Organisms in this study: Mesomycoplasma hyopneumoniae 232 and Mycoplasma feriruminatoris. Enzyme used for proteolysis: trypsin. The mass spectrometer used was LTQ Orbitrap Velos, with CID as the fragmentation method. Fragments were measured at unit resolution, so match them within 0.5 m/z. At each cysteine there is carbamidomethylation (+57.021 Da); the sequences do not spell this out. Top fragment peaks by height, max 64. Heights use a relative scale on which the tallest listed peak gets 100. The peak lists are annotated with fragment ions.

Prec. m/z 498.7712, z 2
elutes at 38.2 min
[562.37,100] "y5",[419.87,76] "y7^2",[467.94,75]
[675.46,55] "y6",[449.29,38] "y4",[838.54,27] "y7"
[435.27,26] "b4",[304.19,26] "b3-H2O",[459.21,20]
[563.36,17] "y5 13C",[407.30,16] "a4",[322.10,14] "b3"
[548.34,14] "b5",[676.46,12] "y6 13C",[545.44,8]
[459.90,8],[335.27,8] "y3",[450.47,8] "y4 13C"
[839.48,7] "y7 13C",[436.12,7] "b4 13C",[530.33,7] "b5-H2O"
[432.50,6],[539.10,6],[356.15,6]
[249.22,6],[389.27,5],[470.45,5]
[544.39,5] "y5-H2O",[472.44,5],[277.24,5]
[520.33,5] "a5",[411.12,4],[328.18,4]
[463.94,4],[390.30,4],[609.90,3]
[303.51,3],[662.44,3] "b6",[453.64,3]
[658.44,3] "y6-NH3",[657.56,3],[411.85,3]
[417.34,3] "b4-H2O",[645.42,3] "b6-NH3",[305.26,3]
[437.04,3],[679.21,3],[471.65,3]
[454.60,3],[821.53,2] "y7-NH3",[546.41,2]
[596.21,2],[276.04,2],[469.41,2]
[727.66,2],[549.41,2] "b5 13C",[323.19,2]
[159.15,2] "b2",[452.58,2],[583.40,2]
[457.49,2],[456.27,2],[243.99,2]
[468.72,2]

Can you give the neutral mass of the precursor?
Evaluating 2 × (m/z − 1.00728) gives 995.528 Da.

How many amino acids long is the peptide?
A total of 9 residues.

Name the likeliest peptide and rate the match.
GTYIINSTK
Confidence in the match: high